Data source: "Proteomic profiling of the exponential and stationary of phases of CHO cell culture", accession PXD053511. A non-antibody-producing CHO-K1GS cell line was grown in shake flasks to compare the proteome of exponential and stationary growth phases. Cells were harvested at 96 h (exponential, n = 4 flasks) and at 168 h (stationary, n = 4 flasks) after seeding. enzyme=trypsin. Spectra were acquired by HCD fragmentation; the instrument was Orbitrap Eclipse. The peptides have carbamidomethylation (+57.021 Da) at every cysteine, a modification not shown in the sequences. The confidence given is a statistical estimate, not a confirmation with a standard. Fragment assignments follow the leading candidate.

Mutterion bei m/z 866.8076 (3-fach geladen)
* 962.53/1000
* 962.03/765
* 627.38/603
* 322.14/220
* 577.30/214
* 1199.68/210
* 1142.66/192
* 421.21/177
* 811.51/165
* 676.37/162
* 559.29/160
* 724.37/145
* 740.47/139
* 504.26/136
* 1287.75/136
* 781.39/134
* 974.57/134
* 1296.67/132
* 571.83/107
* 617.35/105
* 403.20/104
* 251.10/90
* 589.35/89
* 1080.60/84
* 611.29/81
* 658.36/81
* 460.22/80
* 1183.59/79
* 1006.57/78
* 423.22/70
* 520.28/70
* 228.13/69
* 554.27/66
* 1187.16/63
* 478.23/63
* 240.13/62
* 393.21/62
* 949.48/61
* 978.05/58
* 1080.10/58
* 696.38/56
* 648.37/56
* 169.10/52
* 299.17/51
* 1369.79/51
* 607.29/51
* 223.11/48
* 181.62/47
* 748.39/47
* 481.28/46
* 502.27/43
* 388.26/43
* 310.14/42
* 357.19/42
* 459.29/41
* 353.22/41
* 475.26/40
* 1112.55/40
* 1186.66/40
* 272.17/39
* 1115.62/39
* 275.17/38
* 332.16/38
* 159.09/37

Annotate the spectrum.
169.10: int PA; 223.11: a2; 228.13: int GIG; 240.13: int PAA; 251.10: b2; 275.17: y2; 310.14: int PPD; 322.14: b3; 332.16: int PAY; 353.22: int VGVP; 388.26: y3; 393.21: a4; 403.20: b4-H2O; 421.21: b4; 423.22: int PPDI; 459.29: y4; 481.28: int PAALQ; 502.27: b5-H2O; 520.28: b5; 554.27: int PPDIM; 559.29: b6-H2O; 571.83: y11++; 577.30: b6; 611.29: int PPDIMG; 627.38: y6; 648.37: y13-NH3++; 658.36: b7-H2O; 676.37: b7; 740.47: y7; 811.51: y8; 962.03: y19++; 962.53: y19++ iso1; 974.57: y9; 1080.60: y22-H2O++; 1142.66: y11; 1199.68: y12; 1369.79: y14

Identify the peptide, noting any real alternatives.
SYAVVGVPPDIMGIGPAYAIPAALQK
Conf.: 99%
Not ruled out: n/a

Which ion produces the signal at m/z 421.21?
The ion observed at m/z 421.21 is b4. It represents the first 4 residues (SYAV), charge 1+.